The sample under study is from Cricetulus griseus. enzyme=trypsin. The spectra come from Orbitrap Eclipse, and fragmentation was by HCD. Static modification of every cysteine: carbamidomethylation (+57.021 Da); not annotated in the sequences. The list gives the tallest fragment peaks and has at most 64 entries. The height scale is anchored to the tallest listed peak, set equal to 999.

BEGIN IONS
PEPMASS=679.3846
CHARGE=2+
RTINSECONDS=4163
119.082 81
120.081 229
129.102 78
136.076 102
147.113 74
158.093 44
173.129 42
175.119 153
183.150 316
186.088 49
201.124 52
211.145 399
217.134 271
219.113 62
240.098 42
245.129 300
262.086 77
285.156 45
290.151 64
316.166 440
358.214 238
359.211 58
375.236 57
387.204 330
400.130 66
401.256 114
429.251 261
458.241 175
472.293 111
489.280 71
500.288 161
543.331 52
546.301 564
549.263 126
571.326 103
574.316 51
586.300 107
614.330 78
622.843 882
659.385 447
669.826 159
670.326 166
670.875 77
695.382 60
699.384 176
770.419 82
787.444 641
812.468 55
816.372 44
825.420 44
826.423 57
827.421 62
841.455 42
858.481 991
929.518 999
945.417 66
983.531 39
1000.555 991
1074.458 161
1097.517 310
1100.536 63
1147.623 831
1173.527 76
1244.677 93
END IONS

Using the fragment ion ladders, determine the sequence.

In neutral form, the 2+ precursor at m/z 679.3846 has a mass of 1356.755 Da.

y-ion ladder, read starting at the C-terminus, from H2O plus a proton (19.018):
y1 175.119: +156.101 = R
y3 375.236: +200.117 = tentatively L/I + S, or T + V, order unknown
y4 489.280: +114.044 = N
y5 546.301: +57.021 = G
y6 659.385: +113.084 = L/I
y7 787.444: +128.059 = Q
y8 858.481: +71.037 = A
y9 929.518: +71.037 = A
y10 1000.555: +71.037 = A
y11 1147.623: +147.068 = F
y12 1244.677: +97.054 = P
MH+ exceeds the last y ion by 113.08, corresponding to L/I

The b ions, taken from the N-terminus, build up from a proton (1.007):
b2 211.145: +210.138 = tentatively L/I + P, order unknown
b3 358.214: +147.069 = F
b4 429.251: +71.037 = A
b5 500.288: +71.037 = A
b6 571.326: +71.038 = A
b7 699.384: +128.058 = Q
b8 812.468: +113.084 = L/I
b10 983.531: +171.063 = tentatively G + N, order unknown
From the last b ion to the whole peptide (MH+ - H2O): 356.22 = residues not identified by this step

Partial sequence: LPFAAAQLGN[gap 200.117]R. L is written for L/I.

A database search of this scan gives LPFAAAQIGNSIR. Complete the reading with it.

- SI: calculated 200.116, observed 200.117
Peptide mass: 1356.751 Da (calculated).

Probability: 99%
Peak annotations: 120.08 = imm. F; 158.09 = y1-17; 173.13 = internal SI-28; 175.12 = y1; 183.15 = a2; 201.12 = internal SI; 211.15 = b2; 217.13 = internal PF-28; 219.11 = internal FA; 245.13 = internal PF; 285.16 = internal IGN; 290.15 = internal FAA; 316.17 = internal PFA; 358.21 = b3; 375.24 = y3; 387.20 = internal PFAA; 401.26 = a4; 429.25 = b4; 458.24 = internal PFAAA; 472.29 = a5; 489.28 = y4; 500.29 = b5; 543.33 = a6; 546.30 = y5; 571.33 = b6; 574.32 = y11^2; 586.30 = internal PFAAAQ; 614.33 = y12-17^2; 622.84 = y12^2; 659.39 = y6; 670.88 = precursor-17^2; 699.38 = b7; 770.42 = y7-17; 787.44 = y7; 812.47 = b8; 841.46 = y8-17; 858.48 = y8; 929.52 = y9; 983.53 = b10; 1000.56 = y10; 1147.62 = y11; 1244.68 = y12